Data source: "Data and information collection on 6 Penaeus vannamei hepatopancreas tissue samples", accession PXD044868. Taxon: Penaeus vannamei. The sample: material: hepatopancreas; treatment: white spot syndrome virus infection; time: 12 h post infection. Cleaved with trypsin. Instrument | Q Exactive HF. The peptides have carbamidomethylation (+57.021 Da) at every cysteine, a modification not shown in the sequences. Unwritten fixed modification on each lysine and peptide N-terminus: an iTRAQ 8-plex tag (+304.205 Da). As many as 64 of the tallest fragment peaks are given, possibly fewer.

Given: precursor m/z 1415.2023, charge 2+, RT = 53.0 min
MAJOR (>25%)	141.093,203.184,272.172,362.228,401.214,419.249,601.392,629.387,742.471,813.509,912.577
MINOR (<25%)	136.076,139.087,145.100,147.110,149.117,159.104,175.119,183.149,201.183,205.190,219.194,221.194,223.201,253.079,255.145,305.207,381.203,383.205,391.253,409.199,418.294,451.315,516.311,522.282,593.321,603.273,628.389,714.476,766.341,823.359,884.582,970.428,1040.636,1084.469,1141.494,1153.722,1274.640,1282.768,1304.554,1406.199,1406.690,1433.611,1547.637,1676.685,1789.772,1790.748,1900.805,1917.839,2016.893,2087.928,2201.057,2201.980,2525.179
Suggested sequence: GGPIIAVQIENEYGNFGYSDEPR, very strong, 99%
Chemical formula: C119[13C]7H189N32[15N]O41; Theoretical neutral mass: 2828.3924 Da; Precursor error: -0.8 ppm; Intensity explained: 68%; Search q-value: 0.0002
Peak annotations:
y1 +R	175.119
y2 +P	272.172
y3 +E	401.214
y5 +SD	603.273
y6 +Y	766.341
y7 +G	823.359
y8 +F	970.428
y9 +N	1084.469
y10 +G	1141.494
y11 +Y	1304.554
y12 +E	1433.611
y13 +N	1547.637
y14 +E	1676.685
y15 +I	1789.772
y16 +Q	1917.839
y17 +V	2016.893
y18 +A	2087.928
b1 +G	362.228
b2 +G	419.249
b3 +P	516.311
b4 +I	629.387
b5 +I	742.471
b6 +A	813.509
b7 +V	912.577
b8 +Q	1040.636
b9 +I	1153.722
b10 +E	1282.768
y2-NH3	255.145
y3-H2O	383.205
y16-NH3	1900.805
a7	884.582
prec-H2O^2	1406.199
prec-NH3^2	1406.690
Y immonium	136.076